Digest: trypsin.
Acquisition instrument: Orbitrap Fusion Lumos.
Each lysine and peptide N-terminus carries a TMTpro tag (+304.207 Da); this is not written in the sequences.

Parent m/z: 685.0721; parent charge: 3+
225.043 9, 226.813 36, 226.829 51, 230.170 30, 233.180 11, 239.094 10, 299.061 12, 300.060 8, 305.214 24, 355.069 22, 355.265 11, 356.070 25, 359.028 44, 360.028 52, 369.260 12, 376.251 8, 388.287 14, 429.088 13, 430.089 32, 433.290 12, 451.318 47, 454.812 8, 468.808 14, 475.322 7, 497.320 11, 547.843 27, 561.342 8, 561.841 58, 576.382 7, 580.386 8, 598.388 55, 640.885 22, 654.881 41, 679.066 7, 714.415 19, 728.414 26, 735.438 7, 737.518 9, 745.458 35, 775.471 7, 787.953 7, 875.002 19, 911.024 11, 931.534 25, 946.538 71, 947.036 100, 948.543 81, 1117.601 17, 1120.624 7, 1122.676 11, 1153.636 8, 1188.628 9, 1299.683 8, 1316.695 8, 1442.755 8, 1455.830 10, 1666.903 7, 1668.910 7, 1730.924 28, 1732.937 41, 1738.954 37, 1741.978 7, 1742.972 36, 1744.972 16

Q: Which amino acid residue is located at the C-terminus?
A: Lysine, symbol K.

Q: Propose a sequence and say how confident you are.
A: KQAGEWFFK
Posterior probability: 99%

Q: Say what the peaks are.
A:
| m/z | ion |
|---|---|
| 305.214 | tag ion |
| 369.260 | b1^2 |
| 433.290 | b2^2 |
| 451.318 | y1 |
| 468.808 | b3^2 |
| 497.320 | b4^2 |
| 561.841 | b5^2 |
| 598.388 | y2 |
| 654.881 | b6^2 |
| 679.066 | precursor-H2O^3 |
| 728.414 | b7^2 |
| 737.518 | b1 |
| 745.458 | y3 |
| 931.534 | y4 |
| 1117.601 | y6 |
| 1122.676 | b5 |
| 1188.628 | y7 |
| 1316.695 | y8 |
| 1455.830 | b7 |

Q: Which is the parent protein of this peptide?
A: YchJ-like middle NTF2-like domain-containing protein (Bd1316, Q6MNE2), residues 113 to 121.